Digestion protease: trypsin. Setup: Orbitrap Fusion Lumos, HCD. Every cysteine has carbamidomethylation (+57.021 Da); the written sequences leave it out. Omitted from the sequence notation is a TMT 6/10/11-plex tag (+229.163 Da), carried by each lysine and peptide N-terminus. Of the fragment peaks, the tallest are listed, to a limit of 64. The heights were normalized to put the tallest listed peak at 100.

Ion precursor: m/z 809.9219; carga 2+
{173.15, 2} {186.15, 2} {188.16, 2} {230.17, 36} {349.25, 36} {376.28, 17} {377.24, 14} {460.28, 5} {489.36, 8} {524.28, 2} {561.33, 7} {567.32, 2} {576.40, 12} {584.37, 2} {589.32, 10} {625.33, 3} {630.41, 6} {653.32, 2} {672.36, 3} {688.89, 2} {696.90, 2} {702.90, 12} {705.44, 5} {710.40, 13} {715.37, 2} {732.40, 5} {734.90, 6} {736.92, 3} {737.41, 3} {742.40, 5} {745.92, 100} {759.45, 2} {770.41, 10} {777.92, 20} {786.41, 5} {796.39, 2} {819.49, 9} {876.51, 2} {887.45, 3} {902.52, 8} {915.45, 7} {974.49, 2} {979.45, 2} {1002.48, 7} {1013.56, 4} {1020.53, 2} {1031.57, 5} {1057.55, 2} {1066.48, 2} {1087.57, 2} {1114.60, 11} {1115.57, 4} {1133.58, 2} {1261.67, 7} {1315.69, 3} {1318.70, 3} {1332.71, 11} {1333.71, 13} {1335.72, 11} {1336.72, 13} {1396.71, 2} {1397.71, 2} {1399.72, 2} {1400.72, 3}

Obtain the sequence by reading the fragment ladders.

In neutral form, the 2+ precursor at m/z 809.9219 has a mass of 1617.829 Da.

The y-ion series, read from the C-terminus, with a start of 19.018 (water plus a proton):
y1 376.28: +357.26 = K(+229.16)
y2 489.36: +113.08 = L/I
y3 576.40: +87.04 = S
y4 705.44: +129.04 = E
y5 819.49: +114.05 = N
Step from the last y ion to MH+: 799.35 = an unassigned stretch

From the N-terminus, the b series, with one proton (1.007) as its origin:
b1 377.24: +376.23 = F with the terminal +229.16
b2 524.28: +147.04 = M(+15.99)
b3 653.32: +129.04 = E

Across the two ladders, b 653.32 to the complement of y 819.49: 147.03 = M(+15.99)

FM[Oxidation]EM[Oxidation]NESLK is the matched peptide, and its calculated mass is 1617.815 Da. The mass differences alone cannot distinguish L from I.

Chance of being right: 99%
Identified fragments: 376.28: y1, 489.36: y2, 576.40: y3, 705.44: y4, 819.49: y5, 377.24: b1, 524.28: b2, 653.32: b3, 902.52: y6-CH4SO, 1031.57: y7-CH4SO, 460.28: b2-CH4SO, 589.32: b3-CH4SO, 979.45: b6-CH4SO, 1066.48: b7-CH4SO, 349.25: a1, 625.33: a3, 777.92: parent-CH4SO^2, 230.17: intact tag